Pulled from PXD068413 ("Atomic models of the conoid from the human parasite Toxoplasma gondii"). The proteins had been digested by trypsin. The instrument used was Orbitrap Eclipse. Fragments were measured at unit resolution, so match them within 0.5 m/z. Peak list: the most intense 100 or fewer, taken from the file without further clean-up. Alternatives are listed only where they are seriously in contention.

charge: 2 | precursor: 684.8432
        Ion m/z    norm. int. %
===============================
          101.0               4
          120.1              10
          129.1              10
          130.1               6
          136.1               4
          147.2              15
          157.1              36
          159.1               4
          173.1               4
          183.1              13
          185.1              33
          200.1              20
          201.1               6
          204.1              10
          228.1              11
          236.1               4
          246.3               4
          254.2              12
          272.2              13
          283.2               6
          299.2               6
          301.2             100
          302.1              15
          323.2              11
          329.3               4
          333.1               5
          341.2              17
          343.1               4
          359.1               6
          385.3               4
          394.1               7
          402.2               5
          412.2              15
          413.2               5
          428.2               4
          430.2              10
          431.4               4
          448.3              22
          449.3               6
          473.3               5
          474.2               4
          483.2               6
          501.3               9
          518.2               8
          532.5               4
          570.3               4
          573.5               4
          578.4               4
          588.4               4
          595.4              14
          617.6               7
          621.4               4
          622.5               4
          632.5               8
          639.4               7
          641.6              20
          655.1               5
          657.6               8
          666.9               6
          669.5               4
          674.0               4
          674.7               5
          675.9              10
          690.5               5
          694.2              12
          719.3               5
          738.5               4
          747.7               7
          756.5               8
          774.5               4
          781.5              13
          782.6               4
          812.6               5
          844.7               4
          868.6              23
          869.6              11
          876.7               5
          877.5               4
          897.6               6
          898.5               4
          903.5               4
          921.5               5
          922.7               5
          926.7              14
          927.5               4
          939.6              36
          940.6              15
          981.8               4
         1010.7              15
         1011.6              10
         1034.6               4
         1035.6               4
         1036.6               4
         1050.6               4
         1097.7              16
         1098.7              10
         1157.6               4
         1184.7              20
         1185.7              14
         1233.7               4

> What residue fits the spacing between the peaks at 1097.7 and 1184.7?
Gap: 87.0 | Match: serine (S) | Residue mass: 87.0

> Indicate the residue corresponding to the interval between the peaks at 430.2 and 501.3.
The spacing of 71.1 matches alanine (A), whose residue mass is 71.0.

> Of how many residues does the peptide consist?
Residues: 14.

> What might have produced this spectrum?
SPSSAASSVFFPGK
Estimated probability: 0.99

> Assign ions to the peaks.
immonium F = 120.1; y1-H2O = 129.1; y1 = 147.2; a2 = 157.1; b2 = 185.1; y2 = 204.1; b3-H2O = 254.2; b3 = 272.2; y3-H2O = 283.2; y3 = 301.2; b4-H2O = 341.2; b4 = 359.1; a5 = 402.2; b5-H2O = 412.2; b5-H2O 13C = 413.2; b5 = 430.2; y4 = 448.3; y4 13C = 449.3; a6 = 473.3; b6-H2O = 483.2; b6 = 501.3; b7-H2O = 570.3; y5-NH3 = 578.4; b7 = 588.4; y5 = 595.4; y13-H2O^2+ = 632.5; y13^2+ = 641.6; precursor-H2O^2+ = 675.9; b9-H2O = 756.5; b9 = 774.5; y7 = 781.5; y7 13C = 782.6; y8 = 868.6; y8 13C = 869.6; b10-H2O = 903.5; b10 = 921.5; y9 = 939.6; y9 13C = 940.6; y10 = 1010.7; y10 13C = 1011.6; b11-H2O = 1050.6; y11 = 1097.7; y11 13C = 1098.7; y12 = 1184.7; y12 13C = 1185.7

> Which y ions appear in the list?
y1, y2, y3, y4, y5, y7, y8, y9, y10, y11, y12 and y13.

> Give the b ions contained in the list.
b2, b3, b4, b5, b6, b7, b9 and b10.

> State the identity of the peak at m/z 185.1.
That peak, m/z 185.1, is b2: the first 2 residues (SP), charge 1+.

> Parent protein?
Uncharacterized protein (TGME49_214880, S8GDJ8), residues 526 to 539.